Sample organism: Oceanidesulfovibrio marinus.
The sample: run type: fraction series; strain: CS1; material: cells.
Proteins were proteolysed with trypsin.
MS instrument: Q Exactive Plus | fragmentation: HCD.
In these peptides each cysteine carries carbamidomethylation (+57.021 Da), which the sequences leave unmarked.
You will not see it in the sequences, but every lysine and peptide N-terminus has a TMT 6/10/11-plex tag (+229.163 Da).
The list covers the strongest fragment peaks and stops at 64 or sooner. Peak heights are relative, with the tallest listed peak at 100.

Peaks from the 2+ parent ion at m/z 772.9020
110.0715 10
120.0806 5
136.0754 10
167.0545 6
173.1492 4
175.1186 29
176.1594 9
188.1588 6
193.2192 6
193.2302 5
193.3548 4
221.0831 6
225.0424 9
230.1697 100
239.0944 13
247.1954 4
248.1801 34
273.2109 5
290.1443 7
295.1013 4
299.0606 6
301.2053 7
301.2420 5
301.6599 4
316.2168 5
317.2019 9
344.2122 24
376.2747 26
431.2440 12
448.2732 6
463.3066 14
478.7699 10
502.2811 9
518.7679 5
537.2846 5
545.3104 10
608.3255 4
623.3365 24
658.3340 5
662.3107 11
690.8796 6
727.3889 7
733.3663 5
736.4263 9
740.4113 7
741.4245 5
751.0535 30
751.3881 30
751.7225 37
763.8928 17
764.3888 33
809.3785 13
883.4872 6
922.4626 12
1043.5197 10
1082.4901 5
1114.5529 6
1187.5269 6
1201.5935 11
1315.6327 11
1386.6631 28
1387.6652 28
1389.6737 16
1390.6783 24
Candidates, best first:
  NSACFLCSK, probability 99%
PTMs: only the fixed ones; Precursor mass error: +0.1 ppm; Measured neutral mass: 1543.789 Da; Residues the ladder does not order: none
Peak identities:
230.1697: intact tag
764.3888: p-NH3(2+)
376.2747: y1
344.2122: b1
623.3365: y3
763.8928: p-H2O(2+)
463.3066: y2
809.3785: b5
431.2440: b2
922.4626: b6
662.3107: b4
1201.5935: y8
1043.5197: y6
736.4263: y4
502.2811: b3
883.4872: y5
1114.5529: y7
1082.4901: b7
316.2168: a1
120.0806: Imm-F